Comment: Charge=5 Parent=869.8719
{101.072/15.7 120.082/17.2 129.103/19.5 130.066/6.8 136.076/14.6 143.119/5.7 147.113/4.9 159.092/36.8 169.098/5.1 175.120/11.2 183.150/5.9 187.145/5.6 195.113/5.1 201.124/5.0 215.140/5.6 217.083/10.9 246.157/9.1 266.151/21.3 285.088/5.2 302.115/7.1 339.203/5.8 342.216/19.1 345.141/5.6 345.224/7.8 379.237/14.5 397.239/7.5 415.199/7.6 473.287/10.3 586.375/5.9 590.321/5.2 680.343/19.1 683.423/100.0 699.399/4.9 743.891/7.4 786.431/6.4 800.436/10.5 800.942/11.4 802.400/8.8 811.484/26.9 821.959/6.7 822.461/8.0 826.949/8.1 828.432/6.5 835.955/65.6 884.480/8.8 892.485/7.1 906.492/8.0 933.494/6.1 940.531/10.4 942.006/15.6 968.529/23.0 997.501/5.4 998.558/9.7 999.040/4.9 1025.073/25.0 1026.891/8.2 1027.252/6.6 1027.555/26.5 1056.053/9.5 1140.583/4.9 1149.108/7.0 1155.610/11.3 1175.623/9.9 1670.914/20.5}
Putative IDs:
#1 KINELTGIKESDTGLAPPALWDLAADKQTLQSEQPLQVAR, probability 99%
Modified residues: none
Molecular formula: C191H314N52O63
Monoisotopic mass: 4344.2965 Da
Intensity explained: 81%
Bonds covered: 21 of 39
Precursor neutral mass: 4344.323 Da
Residues whose order the peaks leave open: K1-T6, G7-G14, P18-A19, A25-L30
Peak assignments: 101.07 (imm. Q) | 159.09 (imm. W) | 169.10 (internal AP) | 175.12 (y1+) | 187.15 (internal LT-CO) | 195.11 (internal PP) | 215.14 (internal LT) | 217.08 (internal ES) | 246.16 (y2+) | 266.15 (internal APP) | 302.12 (internal WD) | 339.20 (b3-NH3+) | 342.22 (y6++) | 345.14 (internal QSE) | 345.22 (y3+) | 379.24 (internal LAPP) | 415.20 (internal LWD) | 473.29 (y4+) | 586.38 (y5+) | 680.34 (internal PPALWD) | 683.42 (y6+) | 699.40 (b6+) | 743.89 (b14++) | 800.44 (b15++) | 800.94 (b15++ M+1) | 811.48 (y7+) | 826.95 (b16-H2O++) | 835.96 (b16++) | 884.48 (b17++) | 892.49 (y24+++) | 906.49 (y16++) | 933.49 (y17-NH3++) | 940.53 (y8+) | 942.01 (y17++) | 968.53 (b19++) | 998.56 (y18++) | 1025.07 (b20++) | 1027.56 (y9+) | 1056.05 (y19++) | 1140.58 (y20-NH3++) | 1149.11 (y20++) | 1155.61 (y10+) | 1175.62 (b22++) | 1670.91 (b16+)

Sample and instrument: Organism(s): Homo sapiens. Sample details: material: cell line; strain: TYKNU. Protein digestion was performed with trypsin. Fragmentation was done with HCD.